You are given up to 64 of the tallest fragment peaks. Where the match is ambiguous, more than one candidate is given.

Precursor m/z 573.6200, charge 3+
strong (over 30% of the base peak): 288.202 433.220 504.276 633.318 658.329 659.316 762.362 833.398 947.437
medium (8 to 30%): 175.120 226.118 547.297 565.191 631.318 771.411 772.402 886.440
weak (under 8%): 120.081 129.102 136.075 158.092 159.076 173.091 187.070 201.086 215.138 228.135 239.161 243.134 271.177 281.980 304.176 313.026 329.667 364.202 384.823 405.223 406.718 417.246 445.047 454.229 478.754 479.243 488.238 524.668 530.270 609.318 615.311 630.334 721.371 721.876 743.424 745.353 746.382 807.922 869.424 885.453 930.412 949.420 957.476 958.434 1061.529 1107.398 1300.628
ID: RFEPQINAEESEIR with an M+1 precursor (0.60); RFEPQ[Deamidated]INAEESEIR (0.25); anything else (0.15)
Explained peaks under the best match: F immonium (120.081), y1-NH3 (158.092), internal AE-CO (173.091), y1 (175.120), internal AE (201.086), internal EI-CO (215.138), internal PQ (226.118), internal IN (228.135), internal EI (243.134), y2-NH3 (271.177), y2 (288.202), b2 (304.176), b5++ (329.667), a3 (405.223), y3 (417.246), b3 (433.220), b8++ (478.754), y4 (504.276), b4 (530.270), y5-H2O (615.311), a5 (630.334), y5 (633.318), b5 (658.329), y6 (762.362), b6 (771.411), y7 (833.398), b7 (885.453), y8-NH3 (930.412), y8 (947.437)

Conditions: Species: Homo sapiens. Fragmented by HCD.